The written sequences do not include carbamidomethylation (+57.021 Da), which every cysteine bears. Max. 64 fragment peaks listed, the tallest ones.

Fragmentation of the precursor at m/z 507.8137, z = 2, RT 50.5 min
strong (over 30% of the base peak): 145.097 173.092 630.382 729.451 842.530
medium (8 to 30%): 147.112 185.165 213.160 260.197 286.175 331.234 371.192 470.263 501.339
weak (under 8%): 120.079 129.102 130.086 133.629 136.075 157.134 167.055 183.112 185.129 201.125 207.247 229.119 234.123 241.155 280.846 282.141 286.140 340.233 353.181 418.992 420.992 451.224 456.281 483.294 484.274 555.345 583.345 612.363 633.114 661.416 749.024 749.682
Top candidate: TAIVEGLAIK
Certainty: secure, 99%
Modifications: none | Calculated monoisotopic mass: 1013.6121 Da | Precursor mass error: +0.7 ppm | Explained intensity: 83% | Bonds covered: 7 of 9 | Protein match: Chaperone protein ClpB1 (PF3D7_0816600, Q8IB03) | Order not shown by the fragments: T1-A2, G6-L7
Marked peaks:
y7: 729.451
y6: 630.382
y8: 842.530
a2: 145.097
b2: 173.092
y5: 501.339
IV-CO internal: 185.165
b3: 286.175
y2: 260.197
y1: 147.112
EGLA internal: 371.192
y3: 331.234
IV internal: 213.160
y1-H2O: 129.102
VEG internal: 286.140
AI internal: 185.129
y1-NH3: 130.086
VE internal: 229.119
AI-CO internal: 157.134
VE-CO internal: 201.125

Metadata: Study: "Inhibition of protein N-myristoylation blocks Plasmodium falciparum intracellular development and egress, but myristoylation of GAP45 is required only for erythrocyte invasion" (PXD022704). Sample source (organism): Plasmodium falciparum 3D7. The study tests how inhibiting N-myristoyltransferase with IMP-1002 during schizogony affects protein myristoylation in synchronized blood-stage Plasmodium falciparum. Parasites were metabolically labelled with the myristic acid analogue YnMyr for 11 hours (34 to 45 hours post-invasion) in the presence of IMP-1002 or DMSO. Labelled proteins were click-tagged, enriched on neutravidin and quantified label-free, with 3 biological replicates each injected 3 times. Sample conditions: strain: 3D7; material: schizont-stage parasites (saponin-lysed infected erythrocytes); treatment: vehicle (DMSO); time: 11 hours labelling, 34 to 45 hours post-invasion; medium: RPMI 1640 with Albumax II; extract: YnMyr-labelled proteins, neutravidin enriched. Protein cleavage by trypsin. MS used: Q Exactive.